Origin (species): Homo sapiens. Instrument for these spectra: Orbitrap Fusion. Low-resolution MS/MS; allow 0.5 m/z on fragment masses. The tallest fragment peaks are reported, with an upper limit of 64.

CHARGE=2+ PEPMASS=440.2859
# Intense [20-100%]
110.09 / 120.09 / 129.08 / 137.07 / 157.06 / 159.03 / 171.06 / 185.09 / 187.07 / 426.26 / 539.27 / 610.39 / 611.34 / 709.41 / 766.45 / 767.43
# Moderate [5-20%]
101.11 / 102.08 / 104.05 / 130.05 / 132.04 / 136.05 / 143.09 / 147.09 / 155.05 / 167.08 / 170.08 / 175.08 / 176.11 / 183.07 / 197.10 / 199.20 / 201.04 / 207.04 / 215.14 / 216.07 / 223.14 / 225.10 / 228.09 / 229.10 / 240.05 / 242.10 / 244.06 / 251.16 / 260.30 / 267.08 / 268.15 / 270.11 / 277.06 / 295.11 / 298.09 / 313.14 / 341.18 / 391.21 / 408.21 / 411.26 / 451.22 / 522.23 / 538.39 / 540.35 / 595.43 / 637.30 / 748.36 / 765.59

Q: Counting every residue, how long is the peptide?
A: 8 amino acid residues.

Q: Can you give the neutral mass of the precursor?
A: Applying (m/z − 1.00728) × 2 yields 878.557 Da.

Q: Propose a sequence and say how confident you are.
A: IGVAILQR[+10.0083] [firm, 99%]

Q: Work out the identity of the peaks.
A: y7+ (766.45) | y5+ (610.39) | y1+ (185.09) | y4+ (539.27) | b2+ (171.06) | y7+ 13C (767.43) | y3+ (426.26) | y6+ (709.41) | y5+ 13C (611.34) | y2+ (313.14) | y2-H2O+ (295.11) | a3+ (242.10) | a2+ (143.09) | b3+ (270.11) | y1-H2O+ (167.08) | y3-H2O+ (408.21) | b4+ (341.18) | y4+ 13C (540.35)

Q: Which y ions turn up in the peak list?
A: y1, y2, y3, y4, y5, y6 and y7.

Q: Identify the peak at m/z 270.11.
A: m/z 270.11 is labelled b3+, which refers to the first 3 residues (IGV), charge 1+.

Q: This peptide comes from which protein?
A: U3 small nucleolar RNA-associated protein 25 homolog (UTP25, Q68CQ4), residues 427 to 434.